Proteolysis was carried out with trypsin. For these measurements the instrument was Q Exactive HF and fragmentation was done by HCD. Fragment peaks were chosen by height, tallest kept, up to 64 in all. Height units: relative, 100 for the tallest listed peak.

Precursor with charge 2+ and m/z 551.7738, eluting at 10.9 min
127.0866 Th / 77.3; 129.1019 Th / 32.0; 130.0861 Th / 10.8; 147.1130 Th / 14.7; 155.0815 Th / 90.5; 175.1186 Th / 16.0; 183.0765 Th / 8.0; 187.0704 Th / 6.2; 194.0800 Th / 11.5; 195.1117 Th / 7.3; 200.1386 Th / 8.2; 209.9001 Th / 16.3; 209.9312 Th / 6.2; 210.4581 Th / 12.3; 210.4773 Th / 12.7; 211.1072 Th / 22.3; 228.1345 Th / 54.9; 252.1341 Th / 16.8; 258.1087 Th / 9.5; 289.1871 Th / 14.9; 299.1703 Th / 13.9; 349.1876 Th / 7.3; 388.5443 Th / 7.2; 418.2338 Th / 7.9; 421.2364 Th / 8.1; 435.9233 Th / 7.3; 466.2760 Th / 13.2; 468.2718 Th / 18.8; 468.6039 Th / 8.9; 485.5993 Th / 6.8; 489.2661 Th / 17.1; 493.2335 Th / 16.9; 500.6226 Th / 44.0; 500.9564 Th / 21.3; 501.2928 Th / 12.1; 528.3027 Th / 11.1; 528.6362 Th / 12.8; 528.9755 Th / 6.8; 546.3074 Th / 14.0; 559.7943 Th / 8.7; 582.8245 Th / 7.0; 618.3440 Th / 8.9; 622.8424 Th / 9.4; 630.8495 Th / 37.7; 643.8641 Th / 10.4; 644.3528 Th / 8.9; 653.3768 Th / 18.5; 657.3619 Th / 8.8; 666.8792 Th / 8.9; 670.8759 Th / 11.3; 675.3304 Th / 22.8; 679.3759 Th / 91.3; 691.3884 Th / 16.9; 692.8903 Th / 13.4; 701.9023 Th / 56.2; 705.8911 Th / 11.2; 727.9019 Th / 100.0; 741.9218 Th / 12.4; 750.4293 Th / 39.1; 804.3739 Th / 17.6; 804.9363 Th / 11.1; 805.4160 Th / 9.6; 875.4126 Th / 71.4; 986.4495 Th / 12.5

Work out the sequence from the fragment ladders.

A neutral mass of 1101.533 Da follows from the precursor at m/z 551.7738 with charge 2+.

y-ion ladder, read starting at the C-terminus, from H2O plus a proton (19.018):
y1 147.1130: +128.0952 = K
y3 289.1871: +142.0741 = tentatively A + A
y4 418.2338: +129.0467 = E
y5 489.2661: +71.0323 = A
y(n) 675.3304: +186.0643 = a gap, perhaps W, or A + D, or E + G
y(n) 804.3739: +129.0435 = E
y(n) 875.4126: +71.0387 = A
From the final y ion to the whole peptide (MH+): 227.13 = a gap, perhaps A + R, or L/I + N, or Q + V

From the N-terminus, the b series, with one proton (1.007) as its origin:
b2 228.1345: +227.1272 = a gap, perhaps A + R, or L/I + N, or Q + V
b3 299.1703: +71.0358 = A

Sequence with mass gaps: (227.1272 Da)AE(186.0643 Da)AE(142.0741 Da)K.

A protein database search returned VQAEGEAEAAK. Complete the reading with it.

227.1272 = VQ (calculated 227.127)
186.0643 = GE (calculated 186.064)
142.0741 = AA (calculated 142.074)
The peptide's calculated mass is 1101.530 Da.

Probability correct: 0.99
Annotated peaks:
129.1019 → y1-H2O
130.0861 → y1-NH3
147.1130 → y1
200.1386 → a2
211.1072 → b2-NH3
228.1345 → b2
258.1087 → int. AEG
289.1871 → y3
299.1703 → b3
418.2338 → y4
489.2661 → y5
493.2335 → y10-H2O++
675.3304 → y7
804.3739 → y8
875.4126 → y9
986.4495 → y10-NH3